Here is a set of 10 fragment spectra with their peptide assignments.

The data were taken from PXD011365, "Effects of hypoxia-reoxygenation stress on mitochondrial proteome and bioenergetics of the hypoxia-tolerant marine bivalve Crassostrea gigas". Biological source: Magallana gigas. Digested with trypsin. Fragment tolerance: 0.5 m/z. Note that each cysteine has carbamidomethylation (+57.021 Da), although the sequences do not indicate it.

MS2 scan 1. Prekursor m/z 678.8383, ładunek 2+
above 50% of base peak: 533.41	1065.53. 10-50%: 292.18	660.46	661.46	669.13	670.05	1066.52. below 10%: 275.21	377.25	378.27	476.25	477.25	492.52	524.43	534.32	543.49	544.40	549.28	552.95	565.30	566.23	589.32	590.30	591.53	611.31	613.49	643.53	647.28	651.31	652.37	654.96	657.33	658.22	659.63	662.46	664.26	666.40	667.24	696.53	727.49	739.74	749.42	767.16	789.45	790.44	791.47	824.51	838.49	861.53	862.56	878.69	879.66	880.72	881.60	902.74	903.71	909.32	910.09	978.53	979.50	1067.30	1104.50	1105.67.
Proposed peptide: YQPGSQFGAFVR, probability 0.90
Annotated peaks: 275.21 (b2-17), 292.18 (b2), 533.41 (b5 or y10^2), 549.28 (y5), 661.46 (b6), 662.46 (b6 13C), 790.44 (b7-18), 1065.53 (y10), 1066.52 (y10 13C)

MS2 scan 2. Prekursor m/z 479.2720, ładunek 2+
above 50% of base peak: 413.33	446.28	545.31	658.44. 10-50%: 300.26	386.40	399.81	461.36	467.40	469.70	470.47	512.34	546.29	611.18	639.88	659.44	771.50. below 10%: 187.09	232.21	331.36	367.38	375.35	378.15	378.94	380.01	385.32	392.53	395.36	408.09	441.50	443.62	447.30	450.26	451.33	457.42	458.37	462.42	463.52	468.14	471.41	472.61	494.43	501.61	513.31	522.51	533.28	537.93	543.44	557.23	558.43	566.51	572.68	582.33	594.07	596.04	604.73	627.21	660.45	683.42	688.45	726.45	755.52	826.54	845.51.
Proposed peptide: ADILVDVGR, probability 0.99
Annotated peaks: 187.09 (b2), 232.21 (y2), 300.26 (b3), 331.36 (y3), 385.32 (a4), 386.40 (y7^2), 395.36 (b4-18), 413.33 (b4), 446.28 (y4), 447.30 (y4 13C), 470.47 (parent-18^2), 494.43 (b5-18), 512.34 (b5), 513.31 (b5 13C), 545.31 (y5), 546.29 (y5 13C), 658.44 (y6), 659.44 (y6 13C), 726.45 (b7), 755.52 (a8), 771.50 (y7)

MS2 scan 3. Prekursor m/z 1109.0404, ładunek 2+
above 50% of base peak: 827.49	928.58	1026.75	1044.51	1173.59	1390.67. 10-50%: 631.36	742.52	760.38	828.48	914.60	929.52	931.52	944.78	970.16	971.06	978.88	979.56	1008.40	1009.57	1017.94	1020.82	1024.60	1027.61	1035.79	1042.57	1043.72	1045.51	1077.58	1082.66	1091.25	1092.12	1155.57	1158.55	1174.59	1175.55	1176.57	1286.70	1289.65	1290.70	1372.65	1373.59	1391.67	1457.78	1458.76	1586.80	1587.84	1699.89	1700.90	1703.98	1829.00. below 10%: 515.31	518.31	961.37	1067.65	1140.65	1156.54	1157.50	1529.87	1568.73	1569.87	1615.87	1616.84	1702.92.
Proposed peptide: ASPSTASSAGNIMNTPVLQELE, probability 0.90
Annotated peaks: 515.31 (b6), 518.31 (y4), 631.36 (y5), 760.38 (b9), 827.49 (y7), 828.48 (y7 13C), 928.58 (y8), 929.52 (y8 13C), 931.52 (b11), 1024.60 (y9-18), 1042.57 (y9), 1043.72 (y9 13C), 1044.51 (b12), 1045.51 (b12 13C), 1155.57 (y10-18), 1156.54 (y10-18 13C), 1157.50 (b13-18), 1158.55 (b13-17), 1173.59 (y10), 1174.59 (y10 13C), 1286.70 (y11), 1289.65 (b14), 1290.70 (b14 13C), 1372.65 (b15-18), 1373.59 (b15-17), 1390.67 (b15), 1391.67 (b15 13C), 1457.78 (y13), 1458.76 (y13 13C), 1568.73 (b17-18), 1569.87 (b17-18 13C), 1586.80 (b17), 1587.84 (b17 13C), 1615.87 (y15), 1616.84 (y15 13C), 1699.89 (b18), 1700.90 (b18 13C), 1702.92 (y16), 1703.98 (y16 13C)

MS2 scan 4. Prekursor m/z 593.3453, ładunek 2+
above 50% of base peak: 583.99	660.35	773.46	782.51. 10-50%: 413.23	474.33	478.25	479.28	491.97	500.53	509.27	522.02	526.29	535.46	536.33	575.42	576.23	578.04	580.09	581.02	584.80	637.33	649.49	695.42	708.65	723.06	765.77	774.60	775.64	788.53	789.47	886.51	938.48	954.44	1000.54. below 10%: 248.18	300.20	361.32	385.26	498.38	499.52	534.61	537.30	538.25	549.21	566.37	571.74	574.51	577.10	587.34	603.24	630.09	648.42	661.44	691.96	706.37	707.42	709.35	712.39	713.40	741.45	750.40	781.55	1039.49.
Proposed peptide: GQNLLGEILTK, probability 0.99
Annotated peaks: 248.18 (y2), 300.20 (b3), 361.32 (y3), 385.26 (a4), 413.23 (b4), 474.33 (y4), 498.38 (a5), 509.27 (b5-17), 526.29 (b5), 583.99 (parent-18^2), 603.24 (y5), 660.35 (y6), 661.44 (y6 13C), 712.39 (b7), 773.46 (y7), 774.60 (y7 13C), 886.51 (y8), 938.48 (b9), 1000.54 (y9), 1039.49 (b10)

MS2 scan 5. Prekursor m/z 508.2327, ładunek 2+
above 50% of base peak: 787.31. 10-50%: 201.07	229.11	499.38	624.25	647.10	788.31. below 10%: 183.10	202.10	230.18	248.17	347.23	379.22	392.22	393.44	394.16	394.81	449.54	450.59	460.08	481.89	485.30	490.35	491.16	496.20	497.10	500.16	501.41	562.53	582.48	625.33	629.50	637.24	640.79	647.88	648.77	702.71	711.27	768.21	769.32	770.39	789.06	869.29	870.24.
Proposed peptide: DIYNMMTK, probability 0.99
Annotated peaks: 201.07 (a2), 229.11 (b2), 248.17 (y2), 379.22 (y3), 392.22 (b3), 499.38 (parent-18^2), 624.25 (y5), 625.33 (y5 13C), 637.24 (b5), 768.21 (b6), 787.31 (y6), 788.31 (y6 13C), 869.29 (b7), 870.24 (b7 13C)

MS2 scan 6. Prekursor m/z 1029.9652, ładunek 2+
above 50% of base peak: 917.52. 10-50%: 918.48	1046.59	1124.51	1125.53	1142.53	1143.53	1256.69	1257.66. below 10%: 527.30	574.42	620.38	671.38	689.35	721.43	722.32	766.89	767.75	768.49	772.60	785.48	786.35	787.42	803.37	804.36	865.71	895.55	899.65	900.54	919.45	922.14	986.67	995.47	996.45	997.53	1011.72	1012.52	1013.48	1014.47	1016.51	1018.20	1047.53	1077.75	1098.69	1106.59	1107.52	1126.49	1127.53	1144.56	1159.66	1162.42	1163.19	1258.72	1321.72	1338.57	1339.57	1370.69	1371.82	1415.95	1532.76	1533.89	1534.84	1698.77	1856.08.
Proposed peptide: DTLEDDNPLEPVTEESAGK, probability 0.90
Annotated peaks: 620.38 (y6), 689.35 (b6), 721.43 (y7), 722.32 (y7 13C), 785.48 (b7-18), 786.35 (b7-17), 787.42 (b7-17 13C), 803.37 (b7), 804.36 (b7 13C), 865.71 (y16^2), 899.65 (y9-18), 917.52 (y9), 918.48 (y9 13C), 922.14 (y17^2), 995.47 (b9-18), 996.45 (b9-17), 997.53 (b9-17 13C), 1013.48 (b9), 1014.47 (b9 13C), 1046.59 (y10), 1047.53 (y10 13C), 1124.51 (b10-18), 1142.53 (b10), 1143.53 (b10 13C), 1256.69 (y12), 1257.66 (y12 13C), 1321.72 (b12-17), 1338.57 (b12), 1370.69 (y13), 1371.82 (y13 13C)

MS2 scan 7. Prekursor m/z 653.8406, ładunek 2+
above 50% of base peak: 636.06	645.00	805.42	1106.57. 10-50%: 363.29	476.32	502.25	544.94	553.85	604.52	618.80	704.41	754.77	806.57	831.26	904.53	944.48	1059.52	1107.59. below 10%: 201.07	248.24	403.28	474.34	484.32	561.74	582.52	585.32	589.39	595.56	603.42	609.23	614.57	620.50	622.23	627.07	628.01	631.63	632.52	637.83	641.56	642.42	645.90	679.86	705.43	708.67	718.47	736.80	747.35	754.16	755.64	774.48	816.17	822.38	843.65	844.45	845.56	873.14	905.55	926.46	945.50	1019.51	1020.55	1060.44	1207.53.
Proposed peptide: VTSDVTDLIDTK, probability 0.99
Annotated peaks: 201.07 (b2), 248.24 (y2), 363.29 (y3), 403.28 (b4 or y7^2), 474.34 (a5), 476.32 (y4), 484.32 (b5-18), 502.25 (b5), 544.94 (y10-18^2), 553.85 (y10^2), 585.32 (b6-18), 589.39 (y5), 603.42 (b6), 604.52 (y11^2), 645.00 (parent-18^2), 704.41 (y6), 705.43 (y6 13C), 718.47 (b7), 805.42 (y7), 806.57 (y7 13C), 904.53 (y8), 905.55 (y8 13C), 926.46 (b9-18), 944.48 (b9), 945.50 (b9 13C), 1019.51 (y9), 1020.55 (y9 13C), 1059.52 (b10), 1060.44 (b10 13C), 1106.57 (y10), 1107.59 (y10 13C), 1207.53 (y11)

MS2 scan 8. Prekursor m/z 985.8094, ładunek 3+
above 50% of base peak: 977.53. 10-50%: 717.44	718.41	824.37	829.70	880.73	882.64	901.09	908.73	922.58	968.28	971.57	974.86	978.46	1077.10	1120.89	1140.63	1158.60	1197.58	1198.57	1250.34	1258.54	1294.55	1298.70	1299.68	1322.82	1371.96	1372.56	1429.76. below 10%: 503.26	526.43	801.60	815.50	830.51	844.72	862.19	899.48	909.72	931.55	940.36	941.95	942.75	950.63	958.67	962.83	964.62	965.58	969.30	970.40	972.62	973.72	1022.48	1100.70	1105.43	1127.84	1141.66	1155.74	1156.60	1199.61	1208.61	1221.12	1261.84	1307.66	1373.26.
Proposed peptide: NVVQEDDLEIKCDVTGYPYPSVTWK, probability 0.90
Annotated peaks: 717.44 (y6), 829.70 (b14^2), 899.48 (b16-18^2), 901.09 (y15^2), 908.73 (b16^2), 977.53 (y8), 978.46 (y8 13C), 1140.63 (y9), 1141.66 (y9 13C), 1155.74 (b10), 1197.58 (y10), 1261.84 (b22^2), 1298.70 (y11), 1299.68 (y11 13C), 1371.96 (y23^2)

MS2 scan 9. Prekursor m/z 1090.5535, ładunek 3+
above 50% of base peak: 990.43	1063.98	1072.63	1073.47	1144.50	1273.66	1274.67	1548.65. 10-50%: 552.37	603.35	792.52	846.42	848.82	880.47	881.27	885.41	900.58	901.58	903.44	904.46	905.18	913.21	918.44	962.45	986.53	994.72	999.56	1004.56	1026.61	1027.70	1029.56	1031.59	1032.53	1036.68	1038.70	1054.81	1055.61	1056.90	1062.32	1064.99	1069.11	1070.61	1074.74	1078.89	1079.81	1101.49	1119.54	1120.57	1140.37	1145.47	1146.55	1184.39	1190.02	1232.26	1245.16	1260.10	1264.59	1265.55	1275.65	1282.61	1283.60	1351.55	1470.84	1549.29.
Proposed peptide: IGLEEFTQILEPVLLEYYDTGNTEEVVR, probability 0.90
Annotated peaks: 846.42 (y7), 848.82 (b15^2), 885.41 (y8-18), 903.44 (y8), 913.21 (b16^2), 918.44 (b8), 986.53 (y9-18), 994.72 (b17^2), 1004.56 (y9), 1031.59 (b9), 1032.53 (b9 13C), 1063.98 (y18^2), 1119.54 (y10), 1120.57 (y10 13C), 1144.50 (b10), 1145.47 (b10 13C), 1184.39 (b20^2), 1264.59 (y11-18), 1273.66 (b11), 1274.67 (b11 13C), 1282.61 (y11), 1283.60 (y11 13C), 1548.65 (b27^2)

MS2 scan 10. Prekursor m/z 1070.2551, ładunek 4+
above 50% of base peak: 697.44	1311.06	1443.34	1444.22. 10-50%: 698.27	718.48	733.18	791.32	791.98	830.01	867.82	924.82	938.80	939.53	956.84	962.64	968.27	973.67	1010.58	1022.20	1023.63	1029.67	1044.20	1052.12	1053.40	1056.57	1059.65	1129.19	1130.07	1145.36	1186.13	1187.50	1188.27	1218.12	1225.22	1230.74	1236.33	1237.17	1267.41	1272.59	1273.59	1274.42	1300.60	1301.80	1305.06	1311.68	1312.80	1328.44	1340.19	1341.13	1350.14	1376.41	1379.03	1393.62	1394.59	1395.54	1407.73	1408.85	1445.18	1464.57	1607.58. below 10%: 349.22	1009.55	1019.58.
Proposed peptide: SKLPLDTTESSNTERGDNPDVDVEVDAPTEGYQQQLSDK, probability 0.90
Annotated peaks: 349.22 (y3), 697.44 (y12^2), 718.48 (y6), 962.64 (b27^3), 973.67 (b18^2), 1009.55 (y8), 1022.20 (b19^2), 1052.12 (y19-18^2), 1129.19 (b21^2), 1187.50 (b33^3), 1236.33 (b23^2), 1273.59 (b12), 1274.42 (b12 13C), 1300.60 (b24^2), 1311.06 (b36^3), 1350.14 (b25^2), 1393.62 (y12), 1394.59 (y12 13C), 1407.73 (b26^2), 1443.34 (b27^2), 1464.57 (y13)